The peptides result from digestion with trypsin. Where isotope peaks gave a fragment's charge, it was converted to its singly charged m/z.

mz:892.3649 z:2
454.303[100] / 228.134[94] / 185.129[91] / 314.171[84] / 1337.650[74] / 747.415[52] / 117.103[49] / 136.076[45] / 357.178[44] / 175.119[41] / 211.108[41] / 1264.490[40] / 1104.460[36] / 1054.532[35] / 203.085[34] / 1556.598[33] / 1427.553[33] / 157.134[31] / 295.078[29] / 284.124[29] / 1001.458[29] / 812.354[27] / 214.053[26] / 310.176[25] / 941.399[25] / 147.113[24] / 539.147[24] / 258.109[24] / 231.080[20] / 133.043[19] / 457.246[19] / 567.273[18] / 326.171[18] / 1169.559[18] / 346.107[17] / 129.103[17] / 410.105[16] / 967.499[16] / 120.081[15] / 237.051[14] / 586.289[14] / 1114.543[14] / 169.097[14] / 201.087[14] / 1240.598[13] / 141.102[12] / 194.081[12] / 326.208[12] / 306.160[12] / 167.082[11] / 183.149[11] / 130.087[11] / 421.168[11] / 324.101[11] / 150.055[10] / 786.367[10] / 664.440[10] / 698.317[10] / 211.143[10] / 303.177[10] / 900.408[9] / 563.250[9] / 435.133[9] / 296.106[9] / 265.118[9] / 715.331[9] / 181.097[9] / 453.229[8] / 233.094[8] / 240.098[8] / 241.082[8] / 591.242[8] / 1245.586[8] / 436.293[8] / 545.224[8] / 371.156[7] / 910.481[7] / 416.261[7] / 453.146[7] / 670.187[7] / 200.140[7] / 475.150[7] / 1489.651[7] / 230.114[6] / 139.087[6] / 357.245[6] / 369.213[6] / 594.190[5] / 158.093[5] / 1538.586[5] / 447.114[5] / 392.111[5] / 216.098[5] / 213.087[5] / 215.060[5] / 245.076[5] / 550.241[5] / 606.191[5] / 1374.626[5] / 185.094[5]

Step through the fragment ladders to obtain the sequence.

The uncharged mass of the precursor at m/z 892.3649 (2+) is 1782.715 Da.

Beginning at water plus a proton (19.018), read the y ions from the C-terminus:
y1 147.113: +128.095 = K
y2 310.176: +163.063 = Y
y3 457.246: +147.070 = F
y4 586.289: +129.043 = E
y5 715.331: +129.042 = E
y6 786.367: +71.036 = A
y7 900.408: +114.041 = N
y8 1001.458: +101.050 = T
y9 1114.543: +113.085 = L/I
y10 1245.586: +131.043 = M
y11 1374.626: +129.040 = E
y12 1489.651: +115.025 = D
Delta (MH+ - last y): 294.07 = perhaps M(+15.99) + M(+15.99)

Reading from the N-terminal end, the b series starts at a proton (1.007):
b2 295.078: +294.071 = perhaps M(+15.99) + M(+15.99)
b3 410.105: +115.027 = D
b4 539.147: +129.042 = E
b5 670.187: +131.040 = M

Together the steps give <gap 294.071>DEMLTNAEEFYK, with each open stretch written as its mass. Leu and Ile weigh the same, so both are written L.

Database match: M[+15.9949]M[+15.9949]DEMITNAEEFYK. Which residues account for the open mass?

Gap 294.071 -> M[+15.9949]M[+15.9949] (294.071)
The whole peptide comes to 1782.715 Da, against 1782.715 measured.

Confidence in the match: 99%
Interpreted peaks:
y1 147.11
y2 310.18
y3 457.25
y4 586.29
y5 715.33
y6 786.37
y7 900.41
y8 1001.46
y9 1114.54
y10 1245.59
y11 1374.63
y12 1489.65
b2 295.08
b3 410.11
b4 539.15
b5 670.19
y1-H2O 129.10
y1-NH3 130.09
b2-CH4SO 231.08
b3-CH4SO 346.11
b4-CH4SO 475.15
b5-CH4SO 606.19
imm F 120.08
imm Y 136.08
Probably mixed in: VQEYC[+57.0215]YENMNFMR (2+, m/z 892.37): y1 175.12, b2 228.13, y2 306.16, b3 357.18, y3 453.23, y4 567.27, y6 812.35, y7 941.40, y8 1104.46, y9 1264.49, y10 1427.55, y11 1556.60